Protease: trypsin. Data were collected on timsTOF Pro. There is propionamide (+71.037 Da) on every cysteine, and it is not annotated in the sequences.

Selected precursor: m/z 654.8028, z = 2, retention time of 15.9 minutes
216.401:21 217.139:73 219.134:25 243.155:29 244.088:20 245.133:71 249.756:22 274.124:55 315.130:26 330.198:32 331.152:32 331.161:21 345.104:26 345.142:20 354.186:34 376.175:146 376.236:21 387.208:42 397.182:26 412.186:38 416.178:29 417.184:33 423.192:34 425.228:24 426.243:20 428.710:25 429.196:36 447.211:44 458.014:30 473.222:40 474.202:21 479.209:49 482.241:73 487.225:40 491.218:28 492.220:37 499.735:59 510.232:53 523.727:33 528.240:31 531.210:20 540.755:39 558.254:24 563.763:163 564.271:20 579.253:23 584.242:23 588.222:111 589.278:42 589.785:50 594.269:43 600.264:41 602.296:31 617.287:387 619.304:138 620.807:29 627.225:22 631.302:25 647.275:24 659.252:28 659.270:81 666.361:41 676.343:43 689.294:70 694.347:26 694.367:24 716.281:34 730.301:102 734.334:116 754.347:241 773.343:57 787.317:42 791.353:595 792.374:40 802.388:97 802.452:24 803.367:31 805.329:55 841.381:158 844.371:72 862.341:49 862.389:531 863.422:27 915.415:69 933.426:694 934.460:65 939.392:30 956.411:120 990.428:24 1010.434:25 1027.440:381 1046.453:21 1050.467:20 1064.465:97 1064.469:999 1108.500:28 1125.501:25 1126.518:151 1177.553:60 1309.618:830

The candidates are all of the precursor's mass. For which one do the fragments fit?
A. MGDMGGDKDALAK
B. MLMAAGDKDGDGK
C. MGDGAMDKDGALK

B
b and y ions matched: 2 for A, 13 for B and 2 for C.

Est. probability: 99%
Assignments:
491.218 → y5
619.304 → y6
734.334 → y7
791.353 → y8
862.389 → y9
1064.469 → y11
1177.553 → y12
589.278 → y12++
245.133 → b2
376.175 → b3
447.211 → b4
933.426 → b9
990.428 → b10
773.343 → y8-H2O
844.371 → y9-H2O
423.192 → y9-NH3++
1046.453 → y11-H2O
523.727 → y11-H2O++
429.196 → b4-H2O
915.415 → b9-H2O
217.139 → a2
274.124 → internal-MAA
315.130 → internal-AAGD
345.104 → internal-DGDG
387.208 → internal-LMAA
416.178 → internal-GDKD